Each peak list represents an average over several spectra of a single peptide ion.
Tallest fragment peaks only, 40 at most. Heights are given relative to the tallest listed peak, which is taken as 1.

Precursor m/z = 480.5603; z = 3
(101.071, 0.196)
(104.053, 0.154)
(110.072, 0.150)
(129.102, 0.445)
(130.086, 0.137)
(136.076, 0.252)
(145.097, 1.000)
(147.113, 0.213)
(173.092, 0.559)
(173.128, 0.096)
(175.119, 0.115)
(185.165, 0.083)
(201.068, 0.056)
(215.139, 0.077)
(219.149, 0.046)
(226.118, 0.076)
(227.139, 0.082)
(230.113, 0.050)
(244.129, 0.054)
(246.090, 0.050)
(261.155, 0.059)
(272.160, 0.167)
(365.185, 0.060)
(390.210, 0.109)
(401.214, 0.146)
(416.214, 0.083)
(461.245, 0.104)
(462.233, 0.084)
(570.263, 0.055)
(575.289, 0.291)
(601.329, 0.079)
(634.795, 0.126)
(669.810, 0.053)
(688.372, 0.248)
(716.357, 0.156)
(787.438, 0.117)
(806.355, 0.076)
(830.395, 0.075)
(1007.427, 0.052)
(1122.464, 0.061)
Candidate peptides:
1) TAGAYWRGDSNNK: 99%
Elemental formula: C61H90N20O21; Explained intensity: 49%; Bonds covered: 7 of 12; Protein: Threonine--tRNA ligase (thrS, P0A8M3); Protein positions: 201-213
Peak annotations: y1-H2O = 129.102 | y1-NH3 = 130.086 | Imm-Y = 136.076 | a2 = 145.097 | y1 = 147.113 | b2 = 173.092 | b3 = 230.113 | y2-NH3 = 244.129 | y2 = 261.155 | y4 = 462.233 | y9(2+) = 570.263 | y12(2+) = 669.810

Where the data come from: The sample material stems from Escherichia coli. Precursors were fragmented using HCD.